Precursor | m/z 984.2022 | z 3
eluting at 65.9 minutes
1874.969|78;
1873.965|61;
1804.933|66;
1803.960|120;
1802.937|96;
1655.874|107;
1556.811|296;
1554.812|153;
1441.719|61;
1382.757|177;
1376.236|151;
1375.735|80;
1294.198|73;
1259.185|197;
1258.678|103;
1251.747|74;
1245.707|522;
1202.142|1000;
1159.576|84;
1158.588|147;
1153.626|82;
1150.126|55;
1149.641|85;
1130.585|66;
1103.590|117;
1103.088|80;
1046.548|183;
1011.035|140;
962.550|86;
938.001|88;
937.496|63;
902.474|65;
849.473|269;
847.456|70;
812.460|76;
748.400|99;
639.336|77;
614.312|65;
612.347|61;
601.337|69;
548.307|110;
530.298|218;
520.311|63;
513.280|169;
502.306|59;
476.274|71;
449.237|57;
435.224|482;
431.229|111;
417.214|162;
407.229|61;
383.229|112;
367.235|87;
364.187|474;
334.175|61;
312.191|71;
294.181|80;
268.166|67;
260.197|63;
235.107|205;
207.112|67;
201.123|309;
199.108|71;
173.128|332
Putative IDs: {"TVYALPTIAFAFVC(+71.04)HPSVLPIYSELK": 0.90}
Modified residues: propionamide on C14
Formula: C142H216N30O36S
Precursor mass error: +4.5 ppm
Protein: Sodium-coupled neutral amino acid symporter 1 (SLC38A1, Q9H2H9)
Residues: 275-300
Organism: Homo sapiens
Peak labels: y21²⁺ = 1202.142 | y11 = 1245.707 | b4 = 435.224 | b3 = 364.187 | a2 = 173.128 | b2 = 201.123 | y13 = 1556.811 | y7 = 849.473 | b5-H2O = 530.298 | int YA = 235.107 | y22²⁺+i = 1259.185 | y18²⁺ = 1046.548 | y12 = 1382.757 | b4-H2O = 417.214 | y24²⁺+i = 1376.236 | y17²⁺ = 1011.035 | y19²⁺+i = 1103.590 | int ALPT = 383.229 | b5 = 548.307 | y14 = 1655.874 | y22²⁺ = 1258.678 | b16 = 1802.937 | y16²⁺+i = 938.001 | y8 = 962.550 | y20²⁺ = 1153.626 | y24²⁺ = 1375.735 | int LPT-H2O = 294.181 | y19²⁺ = 1103.088 | y16+i = 1874.969 | y5 = 639.336 | y23²⁺ = 1294.198 | y4 = 476.274 | int LPT = 312.191 | int PT = 199.108 | int PTIAFA = 601.337 | int YA-CO = 207.112 | y2 = 260.197 | y16²⁺ = 937.496 | a5 = 520.311 | a4 = 407.229 | y16 = 1873.965 | int VYA = 334.175

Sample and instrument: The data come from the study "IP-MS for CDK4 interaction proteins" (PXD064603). Species sampled: Homo sapiens. Recorded for this sample: strain: HEK-293T; material: cells; genotype: Flag-CDK4 overexpression; treatment: anti-Flag immunoprecipitation; time: 48 h after transfection; extract: Flag M2-agarose pull-down, SDS-PAGE. The digest was prepared with trypsin. Instrument = Orbitrap Fusion Lumos; fragmentation = HCD.